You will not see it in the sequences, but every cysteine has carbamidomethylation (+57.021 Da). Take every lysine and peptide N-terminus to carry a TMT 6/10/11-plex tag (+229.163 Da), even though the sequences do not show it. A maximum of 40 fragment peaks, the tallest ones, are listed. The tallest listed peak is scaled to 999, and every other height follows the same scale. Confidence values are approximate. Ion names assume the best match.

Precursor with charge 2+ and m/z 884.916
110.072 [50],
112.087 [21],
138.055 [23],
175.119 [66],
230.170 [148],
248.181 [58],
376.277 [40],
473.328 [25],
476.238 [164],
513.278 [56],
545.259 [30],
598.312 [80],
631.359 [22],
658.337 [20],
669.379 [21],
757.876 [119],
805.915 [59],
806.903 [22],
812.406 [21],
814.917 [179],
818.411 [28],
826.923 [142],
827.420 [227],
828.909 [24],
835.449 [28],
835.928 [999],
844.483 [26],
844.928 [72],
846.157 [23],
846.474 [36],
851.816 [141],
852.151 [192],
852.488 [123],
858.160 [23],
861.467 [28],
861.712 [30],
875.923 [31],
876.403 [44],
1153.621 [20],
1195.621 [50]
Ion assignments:
ion	m/z
precursor-H3PO4++	835.928
b2+	476.238
whole tag	230.170
y12-H3PO4++	598.312
y1+	175.119
y5+	513.278
y12-H3PO4+	1195.621
precursor-NH3++	876.403
precursor-H2O++	875.923
b3-H3PO4+	545.259
R-NH3 immonium	112.087
y6+	669.379
b4-H3PO4+	658.337
Proposed peptides:
  MDS[Phospho]IAGSERPGPSR [0.75]
  MDSIAGS[Phospho]ERPGPSR [0.15]
The doubt is over which residue is modified.
From protein: 17S U2 SnRNP complex component HTATSF1 (Htatsf1, Q8BGC0) | Species: Mus musculus | Measured neutral mass: 1767.817 Da

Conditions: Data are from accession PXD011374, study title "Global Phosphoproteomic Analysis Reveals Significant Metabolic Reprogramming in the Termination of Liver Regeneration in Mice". The sample is from Mus musculus. Sample conditions: material: liver; extract: phosphopeptides (IMAC enrichment). The proteins had been digested by trypsin. Measured on Q Exactive Plus (HCD).